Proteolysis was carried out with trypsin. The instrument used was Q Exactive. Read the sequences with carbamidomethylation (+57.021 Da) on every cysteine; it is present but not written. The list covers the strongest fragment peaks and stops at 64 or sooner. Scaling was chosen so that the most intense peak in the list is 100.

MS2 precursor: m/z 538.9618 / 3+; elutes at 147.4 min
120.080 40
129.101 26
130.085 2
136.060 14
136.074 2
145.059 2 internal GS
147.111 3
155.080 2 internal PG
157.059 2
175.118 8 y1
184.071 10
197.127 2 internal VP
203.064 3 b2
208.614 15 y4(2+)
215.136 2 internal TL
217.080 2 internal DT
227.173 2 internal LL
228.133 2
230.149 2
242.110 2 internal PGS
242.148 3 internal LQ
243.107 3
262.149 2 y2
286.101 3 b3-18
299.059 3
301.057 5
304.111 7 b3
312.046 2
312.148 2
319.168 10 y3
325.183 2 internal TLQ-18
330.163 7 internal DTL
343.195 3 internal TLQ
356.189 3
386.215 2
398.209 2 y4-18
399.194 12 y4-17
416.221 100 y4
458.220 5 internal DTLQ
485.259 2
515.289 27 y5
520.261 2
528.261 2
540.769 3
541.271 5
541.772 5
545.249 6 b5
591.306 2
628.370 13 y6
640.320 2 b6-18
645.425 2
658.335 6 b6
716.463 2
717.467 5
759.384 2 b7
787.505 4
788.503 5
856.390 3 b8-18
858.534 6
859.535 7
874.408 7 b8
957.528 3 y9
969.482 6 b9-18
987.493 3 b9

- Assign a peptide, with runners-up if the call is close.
  SDTLQITDLLVPGSR
Match confidence: 99%

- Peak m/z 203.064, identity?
  You are looking at b2 at m/z 203.064, which corresponds to the first 2 residues (SD), charge 1+.

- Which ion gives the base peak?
  The peak at m/z 416.221 is assigned to y4, which represents the last 4 residues (PGSR), charge 1+.

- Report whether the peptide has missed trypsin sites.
  Count: 0.